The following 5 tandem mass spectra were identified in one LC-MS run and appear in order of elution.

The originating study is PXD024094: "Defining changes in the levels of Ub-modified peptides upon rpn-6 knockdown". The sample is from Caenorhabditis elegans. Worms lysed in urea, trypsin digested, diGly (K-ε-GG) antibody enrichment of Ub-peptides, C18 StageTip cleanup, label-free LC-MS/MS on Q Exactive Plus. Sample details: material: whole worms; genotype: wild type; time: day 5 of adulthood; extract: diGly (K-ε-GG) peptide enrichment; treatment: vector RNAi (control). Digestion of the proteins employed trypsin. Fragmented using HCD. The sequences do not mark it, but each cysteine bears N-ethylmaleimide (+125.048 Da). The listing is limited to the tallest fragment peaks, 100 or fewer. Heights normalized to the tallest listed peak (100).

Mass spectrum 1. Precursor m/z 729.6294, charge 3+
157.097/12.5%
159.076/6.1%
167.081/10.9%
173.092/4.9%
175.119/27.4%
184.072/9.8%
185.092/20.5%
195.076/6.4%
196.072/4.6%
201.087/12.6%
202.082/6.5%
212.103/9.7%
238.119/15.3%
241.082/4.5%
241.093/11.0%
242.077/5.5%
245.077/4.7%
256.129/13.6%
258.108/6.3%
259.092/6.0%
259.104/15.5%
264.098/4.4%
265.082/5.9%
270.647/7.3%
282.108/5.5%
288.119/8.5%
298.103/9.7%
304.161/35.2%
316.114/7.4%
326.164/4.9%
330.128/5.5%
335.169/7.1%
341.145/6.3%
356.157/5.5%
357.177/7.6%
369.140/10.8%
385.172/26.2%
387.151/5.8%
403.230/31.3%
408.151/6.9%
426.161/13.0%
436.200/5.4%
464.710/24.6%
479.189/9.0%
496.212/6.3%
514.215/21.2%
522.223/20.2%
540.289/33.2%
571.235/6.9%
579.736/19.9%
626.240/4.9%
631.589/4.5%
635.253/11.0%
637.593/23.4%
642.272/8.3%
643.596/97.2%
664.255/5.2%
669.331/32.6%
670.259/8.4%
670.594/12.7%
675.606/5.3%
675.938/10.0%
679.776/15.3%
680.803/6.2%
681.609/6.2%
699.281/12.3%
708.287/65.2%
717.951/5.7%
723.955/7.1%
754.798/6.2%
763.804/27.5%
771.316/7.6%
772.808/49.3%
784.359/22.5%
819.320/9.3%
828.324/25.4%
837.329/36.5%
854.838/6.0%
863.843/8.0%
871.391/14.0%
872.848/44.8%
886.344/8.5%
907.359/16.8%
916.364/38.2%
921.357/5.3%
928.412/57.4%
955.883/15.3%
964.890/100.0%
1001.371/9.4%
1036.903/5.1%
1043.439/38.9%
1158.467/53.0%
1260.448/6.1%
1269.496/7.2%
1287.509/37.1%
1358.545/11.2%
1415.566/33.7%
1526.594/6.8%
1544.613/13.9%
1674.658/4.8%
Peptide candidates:
* GSNPSAEEGAEDDGSDEHVER (confidence 0.99)
Molecular formula: C84H127N27O42; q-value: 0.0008
Annotated peaks:
m/z 175.119: y1
m/z 304.161: y2
m/z 403.230: y3
m/z 540.289: y4
m/z 270.647: y4 2+
m/z 669.331: y5
m/z 335.169: y5 2+
m/z 784.359: y6
m/z 871.391: y7
m/z 436.200: y7 2+
m/z 928.412: y8
m/z 464.710: y8 2+
m/z 1043.439: y9
m/z 522.223: y9 2+
m/z 1158.467: y10
m/z 579.736: y10 2+
m/z 1287.509: y11
m/z 1358.545: y12
m/z 679.776: y12 2+
m/z 1415.566: y13
m/z 708.287: y13 2+
m/z 1544.613: y14
m/z 772.808: y14 2+
m/z 837.329: y15 2+
m/z 872.848: y16 2+
m/z 916.364: y17 2+
m/z 964.890: y18 2+
m/z 643.596: y18 3+
m/z 681.609: y19 3+
m/z 259.104: b3
m/z 356.157: b4
m/z 326.164: y5-H2O 2+
m/z 1269.496: y11-H2O
m/z 635.253: y11-H2O 2+
m/z 699.281: y13-H2O 2+
m/z 1526.594: y14-H2O
m/z 763.804: y14-H2O 2+
m/z 828.324: y15-H2O 2+
m/z 863.843: y16-H2O 2+
m/z 907.359: y17-H2O 2+
m/z 955.883: y18-H2O 2+
m/z 241.093: b3-H2O
m/z 242.077: b3-NH3
m/z 426.161: b5-NH3
m/z 496.212: b6-H2O
m/z 626.240: b7-NH3
m/z 723.955: parent-NH3 3+
m/z 157.097: PS-CO internal
m/z 159.076: SA internal
m/z 167.081: PS-H2O internal
m/z 173.092: AE-CO internal
m/z 184.072: SN-H2O internal
m/z 185.092: PS internal
m/z 201.087: AE internal
m/z 202.082: SN internal
m/z 212.103: NP internal
m/z 238.119: PSA-H2O internal
m/z 241.082: EE-H2O internal
m/z 245.077: ED internal
m/z 256.129: PSA internal
m/z 258.108: EGA internal
m/z 259.092: EE internal
m/z 288.119: SAE internal
m/z 298.103: EEG-H2O internal
m/z 316.114: EEG internal
m/z 330.128: AEE internal
m/z 385.172: PSAE internal
m/z 387.151: AEEG internal
m/z 514.215: PSAEE internal
m/z 571.235: PSAEEG internal

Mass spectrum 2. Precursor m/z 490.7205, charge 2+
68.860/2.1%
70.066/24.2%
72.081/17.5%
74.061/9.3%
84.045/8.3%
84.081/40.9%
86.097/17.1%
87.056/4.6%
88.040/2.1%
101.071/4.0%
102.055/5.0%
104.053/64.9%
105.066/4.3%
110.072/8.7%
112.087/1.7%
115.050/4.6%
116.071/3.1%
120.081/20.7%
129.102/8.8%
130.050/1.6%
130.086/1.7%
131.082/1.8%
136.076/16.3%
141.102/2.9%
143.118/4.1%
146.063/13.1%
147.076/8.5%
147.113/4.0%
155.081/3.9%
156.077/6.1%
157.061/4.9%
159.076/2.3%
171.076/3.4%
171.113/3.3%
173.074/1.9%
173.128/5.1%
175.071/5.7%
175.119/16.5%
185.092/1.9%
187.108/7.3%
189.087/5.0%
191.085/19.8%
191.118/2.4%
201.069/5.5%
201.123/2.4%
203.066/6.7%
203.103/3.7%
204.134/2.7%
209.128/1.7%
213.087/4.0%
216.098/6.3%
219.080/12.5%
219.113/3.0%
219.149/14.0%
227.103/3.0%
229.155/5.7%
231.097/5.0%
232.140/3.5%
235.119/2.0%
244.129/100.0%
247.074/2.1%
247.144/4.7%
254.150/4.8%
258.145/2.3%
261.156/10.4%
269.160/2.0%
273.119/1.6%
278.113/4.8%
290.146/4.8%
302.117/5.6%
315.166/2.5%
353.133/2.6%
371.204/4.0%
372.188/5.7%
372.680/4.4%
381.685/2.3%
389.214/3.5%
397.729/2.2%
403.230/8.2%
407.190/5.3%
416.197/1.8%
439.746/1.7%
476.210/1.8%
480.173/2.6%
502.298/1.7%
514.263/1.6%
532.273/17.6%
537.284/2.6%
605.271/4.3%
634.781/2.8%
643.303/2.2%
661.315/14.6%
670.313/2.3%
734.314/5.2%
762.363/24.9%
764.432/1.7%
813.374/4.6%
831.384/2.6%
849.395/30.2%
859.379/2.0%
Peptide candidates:
* MSTEEIDR (confidence 0.99)
Molecular formula: C38H65N11O17S; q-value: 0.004
Annotated peaks:
m/z 175.119: y1
m/z 290.146: y2
m/z 403.230: y3
m/z 532.273: y4
m/z 661.315: y5
m/z 762.363: y6
m/z 381.685: y6 2+
m/z 849.395: y7
m/z 219.080: b2
m/z 273.119: y2-NH3
m/z 514.263: y4-H2O
m/z 643.303: y5-H2O
m/z 372.680: y6-H2O 2+
m/z 831.384: y7-H2O
m/z 416.197: y7-H2O 2+
m/z 201.069: b2-H2O
m/z 302.117: b3-H2O
m/z 191.085: a2
m/z 74.061: imm T
m/z 84.045: imm E-H2O
m/z 86.097: imm L/I
m/z 88.040: imm D
m/z 102.055: imm E
m/z 104.053: imm M
m/z 112.087: imm R-NH3

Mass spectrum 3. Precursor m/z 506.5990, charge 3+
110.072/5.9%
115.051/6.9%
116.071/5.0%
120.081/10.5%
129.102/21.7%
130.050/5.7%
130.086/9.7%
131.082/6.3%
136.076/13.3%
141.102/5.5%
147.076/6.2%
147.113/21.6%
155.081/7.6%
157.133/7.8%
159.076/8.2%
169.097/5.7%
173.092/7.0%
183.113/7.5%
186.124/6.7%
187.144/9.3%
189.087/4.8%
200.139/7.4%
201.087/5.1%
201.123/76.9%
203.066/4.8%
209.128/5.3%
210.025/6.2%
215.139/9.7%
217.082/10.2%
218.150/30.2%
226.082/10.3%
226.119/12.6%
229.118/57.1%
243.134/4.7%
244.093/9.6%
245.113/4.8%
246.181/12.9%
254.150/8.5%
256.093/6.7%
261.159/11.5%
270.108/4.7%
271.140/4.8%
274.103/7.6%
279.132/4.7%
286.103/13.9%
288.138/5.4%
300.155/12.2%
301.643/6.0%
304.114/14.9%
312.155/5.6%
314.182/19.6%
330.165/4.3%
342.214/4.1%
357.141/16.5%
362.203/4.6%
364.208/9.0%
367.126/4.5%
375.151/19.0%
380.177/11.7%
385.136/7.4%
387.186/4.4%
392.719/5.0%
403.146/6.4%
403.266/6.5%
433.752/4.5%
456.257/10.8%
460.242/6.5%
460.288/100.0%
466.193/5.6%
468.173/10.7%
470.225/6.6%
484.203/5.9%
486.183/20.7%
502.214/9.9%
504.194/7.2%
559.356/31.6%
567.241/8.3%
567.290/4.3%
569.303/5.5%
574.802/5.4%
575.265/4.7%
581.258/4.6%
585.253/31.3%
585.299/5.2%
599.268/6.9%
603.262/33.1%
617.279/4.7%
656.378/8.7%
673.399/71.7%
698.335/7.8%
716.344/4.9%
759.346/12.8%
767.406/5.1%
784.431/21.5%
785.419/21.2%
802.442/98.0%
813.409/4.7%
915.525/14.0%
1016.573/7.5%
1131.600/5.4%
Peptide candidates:
* VEASDTIENVK(+114.04)AK (confidence 0.99)
Molecular formula: C63H108N18O25; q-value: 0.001
Annotated peaks:
m/z 147.113: y1
m/z 218.150: y2
m/z 460.288: y3
m/z 559.356: y4
m/z 673.399: y5
m/z 802.442: y6
m/z 915.525: y7
m/z 1016.573: y8
m/z 1131.600: y9
m/z 229.118: b2
m/z 300.155: b3
m/z 387.186: b4
m/z 502.214: b5
m/z 603.262: b6
m/z 716.344: b7
m/z 129.102: y1-H2O
m/z 130.086: y1-NH3
m/z 200.139: y2-H2O
m/z 656.378: y5-NH3
m/z 784.431: y6-H2O
m/z 785.419: y6-NH3
m/z 392.719: y6-H2O 2+
m/z 484.203: b5-H2O
m/z 585.253: b6-H2O
m/z 698.335: b7-H2O
m/z 201.123: a2
m/z 575.265: a6
m/z 131.082: AS-CO internal
m/z 159.076: AS internal
m/z 173.092: EA-CO internal
m/z 187.144: TI-CO internal
m/z 189.087: DT-CO internal
m/z 201.087: EA internal
m/z 203.066: SD internal
m/z 215.139: TI internal
m/z 217.082: DT internal
m/z 226.082: EN-H2O internal
m/z 243.134: IE internal
m/z 244.093: EN internal
m/z 256.093: ASD-H2O internal
m/z 274.103: ASD internal
m/z 286.103: SDT-H2O internal
m/z 304.114: SDT internal
m/z 312.155: DTI-H2O internal
m/z 314.182: K(+114.04)A internal
m/z 330.165: DTI internal
m/z 342.214: VK(+114.04) internal
m/z 375.151: ASDT internal
m/z 403.146: EASD internal
m/z 456.257: NVK(+114.04) internal
m/z 585.299: ENVK(+114.04) internal

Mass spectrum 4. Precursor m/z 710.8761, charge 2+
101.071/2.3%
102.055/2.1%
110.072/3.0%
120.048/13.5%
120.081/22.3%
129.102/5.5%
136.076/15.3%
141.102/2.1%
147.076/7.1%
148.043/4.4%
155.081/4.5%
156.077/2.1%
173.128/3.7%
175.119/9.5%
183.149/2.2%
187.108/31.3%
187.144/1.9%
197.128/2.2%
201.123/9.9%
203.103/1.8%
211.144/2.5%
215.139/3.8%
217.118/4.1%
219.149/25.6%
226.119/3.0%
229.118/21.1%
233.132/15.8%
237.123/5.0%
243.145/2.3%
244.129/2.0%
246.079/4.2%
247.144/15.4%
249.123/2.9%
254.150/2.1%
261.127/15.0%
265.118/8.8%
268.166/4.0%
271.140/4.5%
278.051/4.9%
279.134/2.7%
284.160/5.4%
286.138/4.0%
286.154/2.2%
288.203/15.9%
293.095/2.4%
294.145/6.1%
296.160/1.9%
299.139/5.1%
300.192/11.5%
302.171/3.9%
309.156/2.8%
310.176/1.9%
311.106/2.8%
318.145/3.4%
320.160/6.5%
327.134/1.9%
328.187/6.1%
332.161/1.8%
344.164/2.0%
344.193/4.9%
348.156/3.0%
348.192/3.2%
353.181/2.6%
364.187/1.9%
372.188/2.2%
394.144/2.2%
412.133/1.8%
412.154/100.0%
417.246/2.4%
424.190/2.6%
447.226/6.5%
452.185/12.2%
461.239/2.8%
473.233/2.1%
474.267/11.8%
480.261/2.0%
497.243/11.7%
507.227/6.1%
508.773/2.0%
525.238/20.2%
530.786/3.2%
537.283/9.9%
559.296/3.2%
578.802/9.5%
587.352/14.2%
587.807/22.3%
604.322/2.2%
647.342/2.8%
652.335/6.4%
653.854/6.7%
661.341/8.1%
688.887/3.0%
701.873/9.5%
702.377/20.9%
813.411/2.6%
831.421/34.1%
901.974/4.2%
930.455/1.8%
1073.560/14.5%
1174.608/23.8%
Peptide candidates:
* VFTK(+114.04)EDLGEIR (confidence 0.99)
Molecular formula: C62H101N17O21; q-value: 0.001
Annotated peaks:
m/z 175.119: y1
m/z 288.203: y2
m/z 417.246: y3
m/z 474.267: y4
m/z 587.352: y5
m/z 702.377: y6
m/z 831.421: y7
m/z 1073.560: y8
m/z 537.283: y8 2+
m/z 1174.608: y9
m/z 587.807: y9 2+
m/z 661.341: y10 2+
m/z 247.144: b2
m/z 348.192: b3
m/z 813.411: y7-H2O
m/z 578.802: y9-H2O 2+
m/z 652.335: y10-H2O 2+
m/z 930.455: b7-NH3
m/z 219.149: a2
m/z 701.873: parent-H2O 2+
m/z 286.138: DLG internal
m/z 473.233: TK(+114.04)E internal
m/z 102.055: imm E
m/z 120.081: imm F

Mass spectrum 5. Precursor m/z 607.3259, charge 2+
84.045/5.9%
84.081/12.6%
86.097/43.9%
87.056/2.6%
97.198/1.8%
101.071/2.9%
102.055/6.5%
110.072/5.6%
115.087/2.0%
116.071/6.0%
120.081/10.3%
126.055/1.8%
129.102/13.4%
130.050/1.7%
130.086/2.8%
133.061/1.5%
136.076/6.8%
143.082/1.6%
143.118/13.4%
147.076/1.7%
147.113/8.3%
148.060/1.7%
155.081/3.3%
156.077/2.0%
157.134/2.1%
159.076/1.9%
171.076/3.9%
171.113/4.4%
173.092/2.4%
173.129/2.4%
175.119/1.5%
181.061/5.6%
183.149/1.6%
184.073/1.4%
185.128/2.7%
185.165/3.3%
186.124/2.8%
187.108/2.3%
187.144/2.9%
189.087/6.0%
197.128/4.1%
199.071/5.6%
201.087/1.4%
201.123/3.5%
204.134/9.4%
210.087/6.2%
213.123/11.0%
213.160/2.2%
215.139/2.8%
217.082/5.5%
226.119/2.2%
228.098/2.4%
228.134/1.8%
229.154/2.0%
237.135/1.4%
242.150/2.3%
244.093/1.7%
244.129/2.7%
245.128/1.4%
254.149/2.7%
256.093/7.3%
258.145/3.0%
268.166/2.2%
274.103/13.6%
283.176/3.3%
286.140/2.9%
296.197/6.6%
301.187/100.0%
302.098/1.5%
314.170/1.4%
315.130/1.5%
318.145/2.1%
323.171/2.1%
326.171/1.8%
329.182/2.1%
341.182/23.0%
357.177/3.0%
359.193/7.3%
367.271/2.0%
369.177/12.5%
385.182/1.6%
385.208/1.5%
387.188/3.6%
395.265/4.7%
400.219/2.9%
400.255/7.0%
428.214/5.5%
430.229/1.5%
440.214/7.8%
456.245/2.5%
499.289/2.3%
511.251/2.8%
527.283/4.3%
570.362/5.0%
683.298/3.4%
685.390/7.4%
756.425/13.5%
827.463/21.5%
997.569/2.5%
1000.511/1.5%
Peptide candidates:
* ESGIAADGLVPGK (confidence 0.99)
Molecular formula: C52H88N14O19; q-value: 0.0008
Annotated peaks:
m/z 147.113: y1
m/z 204.134: y2
m/z 301.187: y3
m/z 400.255: y4
m/z 570.362: y6
m/z 685.390: y7
m/z 756.425: y8
m/z 827.463: y9
m/z 997.569: y11
m/z 499.289: y11 2+
m/z 217.082: b2
m/z 274.103: b3
m/z 387.188: b4
m/z 129.102: y1-H2O
m/z 130.086: y1-NH3
m/z 186.124: y2-H2O
m/z 187.108: y2-NH3
m/z 283.176: y3-H2O
m/z 199.071: b2-H2O
m/z 256.093: b3-H2O
m/z 369.177: b4-H2O
m/z 440.214: b5-H2O
m/z 511.251: b6-H2O
m/z 683.298: b8-H2O
m/z 102.055: a1
m/z 189.087: a2
m/z 359.193: a4
m/z 115.087: AA-CO internal
m/z 143.082: AA internal
m/z 143.118: GI-CO internal
m/z 155.081: PG internal
m/z 157.134: IA-CO internal
m/z 171.113: GI internal
m/z 185.128: IA internal
m/z 185.165: LV-CO internal
m/z 197.128: VP internal
m/z 213.160: LV internal
m/z 242.150: GIA internal
m/z 244.093: ADG internal
m/z 254.149: VPG internal
m/z 258.145: SGI internal
m/z 286.140: DGL internal
m/z 315.130: AADG internal
m/z 329.182: SGIA internal
m/z 357.177: ADGL internal
m/z 385.208: DGLV internal
m/z 84.045: imm E-H2O
m/z 84.081: imm K-NH3
m/z 86.097: imm L/I